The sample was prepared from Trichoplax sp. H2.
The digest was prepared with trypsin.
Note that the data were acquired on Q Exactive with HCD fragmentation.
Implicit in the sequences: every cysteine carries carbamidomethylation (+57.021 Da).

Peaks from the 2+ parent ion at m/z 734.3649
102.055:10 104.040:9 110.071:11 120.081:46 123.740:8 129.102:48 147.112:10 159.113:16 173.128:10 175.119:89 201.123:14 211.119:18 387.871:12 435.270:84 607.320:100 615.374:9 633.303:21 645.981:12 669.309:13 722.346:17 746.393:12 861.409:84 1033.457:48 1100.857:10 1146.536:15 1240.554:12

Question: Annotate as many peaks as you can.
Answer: y1 +R 175.119, y3 +LF 435.270, y5 +GD 607.320, y6 +N[Deamidated] 722.346, b5 633.303, b7 +LN[Deamidated] 861.409, b9 +GD 1033.457, b10 +L 1146.536, b2-NH3 211.119, imm. E 102.055, imm. F 120.081

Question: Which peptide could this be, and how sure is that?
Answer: {"ARFEELN[Deamidated]GDLFR": "confident, 99%"}